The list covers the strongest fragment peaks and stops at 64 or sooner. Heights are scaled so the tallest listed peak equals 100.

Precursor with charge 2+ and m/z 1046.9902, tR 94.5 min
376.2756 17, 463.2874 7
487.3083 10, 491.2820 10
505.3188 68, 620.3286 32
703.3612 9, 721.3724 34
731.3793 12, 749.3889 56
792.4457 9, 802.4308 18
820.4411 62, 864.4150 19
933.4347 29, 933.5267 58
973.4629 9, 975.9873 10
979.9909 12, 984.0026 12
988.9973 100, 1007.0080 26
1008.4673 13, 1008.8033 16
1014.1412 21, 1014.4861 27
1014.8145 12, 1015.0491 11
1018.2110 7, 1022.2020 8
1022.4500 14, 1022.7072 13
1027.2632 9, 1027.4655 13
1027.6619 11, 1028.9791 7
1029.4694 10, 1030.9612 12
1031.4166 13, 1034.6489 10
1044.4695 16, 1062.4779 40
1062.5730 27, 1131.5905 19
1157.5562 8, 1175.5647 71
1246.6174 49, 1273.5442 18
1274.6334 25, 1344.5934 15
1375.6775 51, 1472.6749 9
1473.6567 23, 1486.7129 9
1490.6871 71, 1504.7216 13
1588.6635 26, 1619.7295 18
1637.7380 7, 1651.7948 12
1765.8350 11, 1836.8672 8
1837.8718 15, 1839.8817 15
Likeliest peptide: (tmt)-NFETVIES(ph)DEDEK(tmt), 99%
Mods: a TMT 6/10/11-plex tag on the N-terminus, phosphorylation on S8 and a TMT 6/10/11-plex tag on K13 | Chemical formula: C81[13C]8H140N17[15N]2O36P | Monoisotopic mass: 2091.9655 Da | Error: +0.2 ppm | Share of listed intensity explained: 61% | Cleavages seen: 10 of 12 | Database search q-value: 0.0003 | Taxon: Plasmodium falciparum
Ions assigned: 376.28 y(1) | 463.29 a(2) | 487.31 y(2)-H2O | 491.28 b(2) | 505.32 y(2) | 620.33 b(3) | 703.36 b(4)-H2O | 721.37 b(4) | 731.38 y(4)-H2O | 749.39 y(4) | 792.45 a(5) | 802.43 b(5)-H2O | 820.44 b(5) | 864.42 y(5) | 933.43 y(6)-H3PO4 | 933.53 b(6) | 1031.42 y(6) | 1062.48 y(7)-H3PO4 | 1062.57 b(7) | 1131.59 b(8)-H3PO4 | 1175.56 y(8)-H3PO4 | 1246.62 b(9)-H3PO4 | 1273.54 y(8) | 1274.63 y(9)-H3PO4 | 1344.59 b(9) | 1490.69 b(11)-H3PO4 | 1504.72 y(11)-H3PO4 | 1588.66 b(11) | 1619.73 b(12)-H3PO4 | 1651.79 y(12)-H3PO4

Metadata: The analysed material came from Plasmodium falciparum 3D7. Conditions of this sample: strain: 3D7 DiCre PP7-HA:loxP; material: schizonts (saponin-lysed parasite pellet); medium: RPMI 1640 with Albumax II in human erythrocytes; extract: SMOAC phosphopeptide enrichment, basic reversed-phase fractionation; tmt channels: vehicle (DMSO) vs rapamycin-induced PP7 disruption, 5 each; fraction: fraction 4. Peptides were generated by digestion with trypsin. These are CID spectra acquired on Orbitrap Eclipse.